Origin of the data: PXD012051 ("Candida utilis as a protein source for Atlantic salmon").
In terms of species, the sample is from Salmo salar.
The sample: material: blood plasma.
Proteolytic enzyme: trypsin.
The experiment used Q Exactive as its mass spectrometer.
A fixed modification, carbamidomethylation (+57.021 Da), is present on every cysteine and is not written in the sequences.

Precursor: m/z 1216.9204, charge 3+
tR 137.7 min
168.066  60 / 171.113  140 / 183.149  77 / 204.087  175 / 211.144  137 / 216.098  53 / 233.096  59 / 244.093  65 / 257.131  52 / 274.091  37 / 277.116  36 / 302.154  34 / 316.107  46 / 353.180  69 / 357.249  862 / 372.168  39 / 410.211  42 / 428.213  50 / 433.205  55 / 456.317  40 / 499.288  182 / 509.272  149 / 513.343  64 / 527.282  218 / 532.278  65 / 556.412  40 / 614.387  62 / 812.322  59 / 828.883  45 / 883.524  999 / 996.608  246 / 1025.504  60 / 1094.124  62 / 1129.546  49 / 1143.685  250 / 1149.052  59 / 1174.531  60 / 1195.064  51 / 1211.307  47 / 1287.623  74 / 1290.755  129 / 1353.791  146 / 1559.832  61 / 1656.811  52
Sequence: GLMTNTDNEVFAHYIFM[+15.9949]DNEFFLPTATGVPLK (high, 90%)
Mods: oxidation on M17
Molecular formula: C167H246N38O50S2
Calculated monoisotopic mass: 3647.7316 Da
Explained intensity: 68%
Cleavages seen: 11 of 31
Protein: Apolipoprotein B-100 isoform X1 (apobb.1, A0A1S3M8X5)
Position in protein: 792-823
Species: Salmo salar
Observed mass: 3647.739 Da
Order taken from the database: G1-L2, T4-V10, F11-E20, P24-A26, P30-K32
Fragment ions:
171.113: b2
183.149: int(LP-CO)
211.144: int(LP)
216.098: int(TN)
233.096: int(MT)
244.093: int(NE)
277.116: int(EF)
302.154: b3
357.249: y3
372.168: int(AHY)
428.213: int(PTATG)
456.317: y4
513.343: y5
527.282: int(PTATGV)
614.387: y6
883.524: y9
996.608: y10
1143.685: y11
1287.623: y22 2+
1290.755: y12